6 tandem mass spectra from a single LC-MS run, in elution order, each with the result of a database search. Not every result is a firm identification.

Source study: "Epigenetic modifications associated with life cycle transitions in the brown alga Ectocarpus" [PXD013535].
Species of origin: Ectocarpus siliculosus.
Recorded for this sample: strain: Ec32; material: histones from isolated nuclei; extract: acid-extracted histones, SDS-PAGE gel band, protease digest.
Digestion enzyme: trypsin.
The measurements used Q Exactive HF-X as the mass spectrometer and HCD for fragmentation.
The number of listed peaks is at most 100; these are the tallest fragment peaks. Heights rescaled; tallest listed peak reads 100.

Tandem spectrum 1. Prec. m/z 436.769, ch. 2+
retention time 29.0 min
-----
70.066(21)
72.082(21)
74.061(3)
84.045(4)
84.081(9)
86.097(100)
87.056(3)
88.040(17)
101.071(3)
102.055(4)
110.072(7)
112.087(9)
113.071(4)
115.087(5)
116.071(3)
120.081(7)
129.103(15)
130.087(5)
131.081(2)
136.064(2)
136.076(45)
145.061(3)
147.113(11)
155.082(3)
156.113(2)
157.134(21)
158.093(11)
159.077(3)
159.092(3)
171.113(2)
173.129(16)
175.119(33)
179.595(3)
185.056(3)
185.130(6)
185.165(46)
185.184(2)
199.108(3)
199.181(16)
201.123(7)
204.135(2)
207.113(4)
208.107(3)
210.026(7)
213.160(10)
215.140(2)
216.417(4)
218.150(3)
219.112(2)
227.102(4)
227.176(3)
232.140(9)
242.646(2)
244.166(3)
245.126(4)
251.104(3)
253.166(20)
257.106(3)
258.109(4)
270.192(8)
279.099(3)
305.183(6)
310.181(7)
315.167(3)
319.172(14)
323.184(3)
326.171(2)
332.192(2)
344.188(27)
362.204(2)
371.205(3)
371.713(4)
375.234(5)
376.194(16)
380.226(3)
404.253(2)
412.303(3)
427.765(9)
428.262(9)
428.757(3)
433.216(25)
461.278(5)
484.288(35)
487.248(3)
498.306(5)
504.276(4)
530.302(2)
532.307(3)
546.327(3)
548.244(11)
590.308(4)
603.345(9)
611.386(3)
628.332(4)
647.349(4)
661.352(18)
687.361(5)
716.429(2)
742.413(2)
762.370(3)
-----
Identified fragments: none
Putative peptide: no peptide assigned
Precursor neutral mass: 871.523 Da

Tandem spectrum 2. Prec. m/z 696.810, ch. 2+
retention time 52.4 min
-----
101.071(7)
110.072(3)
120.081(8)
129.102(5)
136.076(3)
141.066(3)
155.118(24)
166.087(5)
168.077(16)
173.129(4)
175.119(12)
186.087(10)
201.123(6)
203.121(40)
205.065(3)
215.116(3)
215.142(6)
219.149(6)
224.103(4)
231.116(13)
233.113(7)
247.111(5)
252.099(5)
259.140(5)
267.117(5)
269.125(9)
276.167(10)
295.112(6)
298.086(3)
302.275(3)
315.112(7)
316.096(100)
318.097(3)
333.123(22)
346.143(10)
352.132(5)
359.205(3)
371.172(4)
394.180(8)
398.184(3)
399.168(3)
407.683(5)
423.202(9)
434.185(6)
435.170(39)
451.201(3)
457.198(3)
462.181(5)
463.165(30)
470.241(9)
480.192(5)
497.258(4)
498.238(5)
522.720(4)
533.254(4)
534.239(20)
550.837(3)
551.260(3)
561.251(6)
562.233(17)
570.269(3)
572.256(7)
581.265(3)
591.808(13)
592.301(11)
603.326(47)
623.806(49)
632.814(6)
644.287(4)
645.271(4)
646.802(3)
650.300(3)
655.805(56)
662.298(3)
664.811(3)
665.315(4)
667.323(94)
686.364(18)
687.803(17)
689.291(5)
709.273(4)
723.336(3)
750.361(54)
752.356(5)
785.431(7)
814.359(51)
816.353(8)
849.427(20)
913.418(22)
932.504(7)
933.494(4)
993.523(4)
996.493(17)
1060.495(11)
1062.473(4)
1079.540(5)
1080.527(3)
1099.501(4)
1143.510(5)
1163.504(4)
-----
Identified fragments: 175.119 y1 +R, 276.167 y2 +T, 814.359 y6, 407.683 y6^2, 1060.495 y8 +FV, 186.087 b2 +QG, 333.123 b3 +M(ox), 480.192 b4 +F, 259.140 y2-17, 399.168 y6-17^2, 168.077 b2-18, 269.125 b3-64, 315.112 b3-18, 316.096 b3-17, 462.181 b4-18, 463.165 b4-17, 561.251 b5-18, 562.233 b5-17, 101.071 a1, 664.811 prec-64^2, 687.803 prec-18^2, 352.132 GM(ox)F internal, 394.180 M(ox)FV internal, 451.201 GM(ox)FV internal, 120.081 immonium F, 665.315 prec-64^2 13C
Putative peptide: QGM(ox)FVMPFM(diox)TR (prob. 50%); or QGM(ox)FVM(diox)PFMTR (prob. 40%)
The doubt is over which residue is modified.
Source protein: Photosystem II CP47 reaction center protein (psbB, D1J718); Precursor neutral mass: 1391.605 Da

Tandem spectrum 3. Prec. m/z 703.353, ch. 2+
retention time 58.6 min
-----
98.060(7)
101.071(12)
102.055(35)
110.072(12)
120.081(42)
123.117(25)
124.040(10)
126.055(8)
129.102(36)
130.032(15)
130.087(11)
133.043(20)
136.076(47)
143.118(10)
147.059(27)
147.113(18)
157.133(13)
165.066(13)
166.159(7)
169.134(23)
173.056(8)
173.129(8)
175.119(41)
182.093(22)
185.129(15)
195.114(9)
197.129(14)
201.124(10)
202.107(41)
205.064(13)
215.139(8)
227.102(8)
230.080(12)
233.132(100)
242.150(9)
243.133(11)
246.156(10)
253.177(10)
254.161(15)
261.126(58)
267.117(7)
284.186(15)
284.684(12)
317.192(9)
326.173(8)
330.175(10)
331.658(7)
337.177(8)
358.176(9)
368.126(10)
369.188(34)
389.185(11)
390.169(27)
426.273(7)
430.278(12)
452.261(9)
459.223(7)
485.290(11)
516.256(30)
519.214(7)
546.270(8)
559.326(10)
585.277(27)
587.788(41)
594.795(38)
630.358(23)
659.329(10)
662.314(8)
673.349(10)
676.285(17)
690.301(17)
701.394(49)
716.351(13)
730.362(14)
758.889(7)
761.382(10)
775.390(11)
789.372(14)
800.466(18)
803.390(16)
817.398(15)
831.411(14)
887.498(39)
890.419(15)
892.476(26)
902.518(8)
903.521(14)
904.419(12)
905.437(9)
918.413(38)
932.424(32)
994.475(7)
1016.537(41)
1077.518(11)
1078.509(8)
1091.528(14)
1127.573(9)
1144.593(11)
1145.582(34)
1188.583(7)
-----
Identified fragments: 175.119 y1 +R, 246.156 y2 +A, 317.192 y3 +A, 430.278 y4 +L, 559.326 y5 +E, 630.358 y6 +A, 701.394 y7 +A, 800.466 y8 +V, 887.498 y9 +S, 1016.537 y10 +E, 1145.582 y11 +Q(deam), 261.126 b2 +M(ox)L, 390.169 b3 +Q(deam), 519.214 b4 +E, 1127.573 y11-18, 197.129 b2-64, 326.173 b3-64, 233.132 a2, 242.150 VAA internal, 102.055 immonium E
Putative peptide: M(ox)LQ(deam)ESVAAELAAR (prob. 99%)
Mods: oxidation on M1 and deamidation on Q3; Formula: C58H100N16O22S; Monoisotopic mass: 1404.6919 Da; Source protein: ATP synthase gamma chain, chloroplastic (ATP, D8LBF0); Precursor neutral mass: 1404.691 Da

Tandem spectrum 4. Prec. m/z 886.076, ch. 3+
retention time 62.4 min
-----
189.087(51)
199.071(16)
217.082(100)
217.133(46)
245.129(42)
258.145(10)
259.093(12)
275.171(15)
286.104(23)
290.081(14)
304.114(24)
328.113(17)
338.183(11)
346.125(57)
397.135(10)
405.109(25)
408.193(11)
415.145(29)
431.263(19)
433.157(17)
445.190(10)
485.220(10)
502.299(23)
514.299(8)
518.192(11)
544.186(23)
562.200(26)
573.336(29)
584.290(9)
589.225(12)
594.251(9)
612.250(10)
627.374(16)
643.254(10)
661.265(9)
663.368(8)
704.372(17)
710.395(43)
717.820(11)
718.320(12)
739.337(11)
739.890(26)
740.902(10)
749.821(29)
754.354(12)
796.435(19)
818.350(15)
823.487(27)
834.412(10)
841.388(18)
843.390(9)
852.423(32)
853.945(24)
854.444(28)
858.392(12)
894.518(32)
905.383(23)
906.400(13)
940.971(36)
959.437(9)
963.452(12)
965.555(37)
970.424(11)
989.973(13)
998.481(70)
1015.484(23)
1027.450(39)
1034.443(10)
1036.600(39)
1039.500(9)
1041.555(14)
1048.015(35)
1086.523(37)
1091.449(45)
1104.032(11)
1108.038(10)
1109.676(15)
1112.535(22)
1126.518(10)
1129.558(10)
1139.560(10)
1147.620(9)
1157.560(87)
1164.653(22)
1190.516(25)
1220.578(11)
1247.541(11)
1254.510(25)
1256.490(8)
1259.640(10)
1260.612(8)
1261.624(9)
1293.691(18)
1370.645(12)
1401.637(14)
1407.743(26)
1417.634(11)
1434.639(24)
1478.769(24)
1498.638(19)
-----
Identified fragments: 275.171 y2 +QK, 431.263 y4 +GV, 502.299 y5 +A, 573.336 y6 +A, 710.395 y7 +H, 823.487 y8 +L, 894.518 y9 +A, 965.555 y10 +A, 1036.600 y11 +A, 1164.653 y12 +Q, 1293.691 y13 +E, 1407.743 y14 +N, 704.372 y14^2, 1478.769 y15 +A, 739.890 y15^2, 796.435 y16^2 +L, 853.945 y17^2 +D, 940.971 y18^2 +C(pam), 998.481 y19^2 +D, 1048.015 y20^2 +V, 1112.535 y21^2 +E, 1220.578 y23^2 +SE, 217.082 b2 +SE, 304.114 b3 +S, 433.157 b4 +E, 562.200 b5 +E, 661.265 b6 +V, 258.145 y2-17, 1147.620 y12-17, 989.973 y19-17^2, 1039.500 y20-17^2, 1104.032 y21-17^2, 199.071 b2-18, 286.104 b3-18, 415.145 b4-18, 544.186 b5-18, 643.254 b6-18, 189.087 a2, 259.093 EE internal, 290.081 DC(pam) internal, 328.113 ESE-18 internal, 346.125 ESE internal, 405.109 DC(pam)D internal, 445.190 SEEV internal, 518.192 EVDC(pam) internal, 854.444 y17^2 13C
Putative peptide: SESEEVDC(pam)DLANEQAAALHAAGVQK (prob. 90%)
Mods: propionamide on C8; Formula: C108H174N32O44S; Monoisotopic mass: 2655.2082 Da; Source protein: Annexin (Esi_0133_0048, D7FJE4); Precursor neutral mass: 2655.206 Da

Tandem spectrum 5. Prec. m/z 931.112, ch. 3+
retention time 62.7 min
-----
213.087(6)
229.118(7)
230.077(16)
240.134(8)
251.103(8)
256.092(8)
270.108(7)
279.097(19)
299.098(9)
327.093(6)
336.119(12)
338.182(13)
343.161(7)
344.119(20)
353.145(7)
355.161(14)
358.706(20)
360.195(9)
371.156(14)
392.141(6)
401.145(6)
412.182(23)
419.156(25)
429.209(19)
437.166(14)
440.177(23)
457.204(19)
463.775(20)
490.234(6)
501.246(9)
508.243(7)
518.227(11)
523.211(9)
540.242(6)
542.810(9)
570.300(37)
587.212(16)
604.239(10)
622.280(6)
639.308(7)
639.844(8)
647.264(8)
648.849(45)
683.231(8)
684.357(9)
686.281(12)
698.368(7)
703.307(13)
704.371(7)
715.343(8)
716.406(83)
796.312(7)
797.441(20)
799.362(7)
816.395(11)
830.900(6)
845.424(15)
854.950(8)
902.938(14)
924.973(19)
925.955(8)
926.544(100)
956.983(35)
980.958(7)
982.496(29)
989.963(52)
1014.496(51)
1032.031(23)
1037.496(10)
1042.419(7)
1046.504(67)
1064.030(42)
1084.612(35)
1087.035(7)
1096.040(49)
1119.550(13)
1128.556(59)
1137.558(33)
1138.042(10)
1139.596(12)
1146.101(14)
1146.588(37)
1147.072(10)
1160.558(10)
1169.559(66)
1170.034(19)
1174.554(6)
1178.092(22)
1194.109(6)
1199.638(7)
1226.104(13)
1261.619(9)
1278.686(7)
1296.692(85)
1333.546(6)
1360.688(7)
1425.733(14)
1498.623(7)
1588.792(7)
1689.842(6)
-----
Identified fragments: 698.368 y6, 1139.596 y10, 570.300 y10^2, 684.357 y12^2 +LD, 854.950 y15^2 +DLI, 956.983 y17^2 +GM(ox), 1014.496 y18^2 +D, 1064.030 y19^2 +V, 1128.556 y20^2 +E, 1178.092 y21^2 +V, 279.097 b2 +YD, 336.119 b3 +G, 437.166 b4 +T, 982.496 y18-64^2, 1032.031 y19-64^2, 1119.550 y20-18^2, 1169.559 y21-17^2, 419.156 b4-18, 518.227 b5-18, 647.264 b6-18, 1138.042 b21-17^2, 251.103 a2
Putative peptide: YDGTVEVDGM(ox)DLILDGQ(deam)RVPTSHTR (prob. 40%)
Precursor neutral mass: 2790.314 Da

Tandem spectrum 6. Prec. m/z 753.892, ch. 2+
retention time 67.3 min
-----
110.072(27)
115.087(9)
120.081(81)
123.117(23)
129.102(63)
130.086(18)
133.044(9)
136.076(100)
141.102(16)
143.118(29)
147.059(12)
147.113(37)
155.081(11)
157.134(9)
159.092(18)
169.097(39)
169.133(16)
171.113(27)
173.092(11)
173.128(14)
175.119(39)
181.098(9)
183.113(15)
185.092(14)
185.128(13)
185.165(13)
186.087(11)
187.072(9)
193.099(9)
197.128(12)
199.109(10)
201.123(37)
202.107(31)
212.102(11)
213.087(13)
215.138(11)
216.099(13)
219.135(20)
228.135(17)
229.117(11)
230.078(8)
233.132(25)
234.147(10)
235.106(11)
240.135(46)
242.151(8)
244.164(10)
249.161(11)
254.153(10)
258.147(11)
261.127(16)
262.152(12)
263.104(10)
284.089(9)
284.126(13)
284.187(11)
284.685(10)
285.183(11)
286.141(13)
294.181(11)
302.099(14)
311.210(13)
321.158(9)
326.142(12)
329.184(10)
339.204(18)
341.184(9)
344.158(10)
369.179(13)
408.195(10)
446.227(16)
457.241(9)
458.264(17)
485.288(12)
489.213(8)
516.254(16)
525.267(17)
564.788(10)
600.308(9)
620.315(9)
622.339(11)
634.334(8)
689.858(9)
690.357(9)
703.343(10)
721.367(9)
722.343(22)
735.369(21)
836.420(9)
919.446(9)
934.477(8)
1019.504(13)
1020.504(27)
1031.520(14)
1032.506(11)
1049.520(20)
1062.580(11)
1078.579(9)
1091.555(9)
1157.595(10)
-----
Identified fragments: 219.135 y2 +VT, 458.264 y5 +PAA, 201.123 b2 +IS, 329.184 b4 +AG, 457.241 b6 +GA, 620.315 b7 +Y, 721.367 b8 +T, 1049.520 b11 +LNT, 183.113 b2-18, 254.153 b3-18, 703.343 b8-18, 1031.520 b11-18, 1032.506 b11-17, 173.128 a2, 244.164 a3, 136.076 immonium Y
Putative peptide: ISAGGAYTLNTPAAVT (prob. 85%)
Mods: none; Formula: C66H107N17O23; Monoisotopic mass: 1505.7726 Da; Source protein: 60S ribosomal protein L37a (Esi_0185_0028, D7FP42); Precursor neutral mass: 1505.769 Da